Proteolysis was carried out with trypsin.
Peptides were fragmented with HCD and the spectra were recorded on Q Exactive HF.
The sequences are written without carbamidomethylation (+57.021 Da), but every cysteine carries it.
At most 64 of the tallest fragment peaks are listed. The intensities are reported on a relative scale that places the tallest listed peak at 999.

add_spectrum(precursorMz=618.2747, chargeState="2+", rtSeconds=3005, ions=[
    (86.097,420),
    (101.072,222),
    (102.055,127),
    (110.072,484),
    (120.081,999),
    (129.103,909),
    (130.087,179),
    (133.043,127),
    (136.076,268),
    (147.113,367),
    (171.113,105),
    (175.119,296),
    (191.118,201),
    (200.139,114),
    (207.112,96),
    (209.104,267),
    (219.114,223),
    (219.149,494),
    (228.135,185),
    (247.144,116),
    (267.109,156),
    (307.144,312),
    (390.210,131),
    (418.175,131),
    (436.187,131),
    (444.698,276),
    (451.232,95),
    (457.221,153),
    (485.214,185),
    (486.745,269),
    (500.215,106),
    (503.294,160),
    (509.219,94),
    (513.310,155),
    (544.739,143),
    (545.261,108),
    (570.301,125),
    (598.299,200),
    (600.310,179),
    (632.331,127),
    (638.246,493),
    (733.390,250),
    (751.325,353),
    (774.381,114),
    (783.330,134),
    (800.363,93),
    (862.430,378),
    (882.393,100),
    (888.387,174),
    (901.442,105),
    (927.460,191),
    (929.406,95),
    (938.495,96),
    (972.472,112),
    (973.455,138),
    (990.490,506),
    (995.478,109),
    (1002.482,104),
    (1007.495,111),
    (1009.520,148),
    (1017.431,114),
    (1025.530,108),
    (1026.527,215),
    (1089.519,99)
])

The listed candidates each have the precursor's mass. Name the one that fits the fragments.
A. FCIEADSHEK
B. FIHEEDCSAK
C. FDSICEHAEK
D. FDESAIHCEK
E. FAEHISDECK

Selected: E, FAEHISDECK. In terms of matched b and y ions, the counts are 2 for A, 2 for B, 3 for C, 5 for D and 15 for E.

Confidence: confident, 99%
Ions assigned: L/I immonium at 86.097 | E immonium at 102.055 | H immonium at 110.072 | F immonium at 120.081 | y1-H2O at 129.103 | y1-NH3 at 130.087 | C(cam) immonium at 133.043 | y1 at 147.113 | a2 at 191.118 | b2 at 219.114 | internal-EH at 267.109 | y2 at 307.144 | y3-H2O at 418.175 | y3 at 436.187 | y7++ at 444.698 | internal-AEHI at 451.232 | a4 at 457.221 | b4 at 485.214 | y8-H2O++ at 500.215 | y8++ at 509.219 | y9++ at 544.739 | a5 at 570.301 | b5 at 598.299 | y5 at 638.246 | y6 at 751.325 | b7 at 800.363 | y7 at 888.387 | b8 at 929.406 | y8 at 1017.431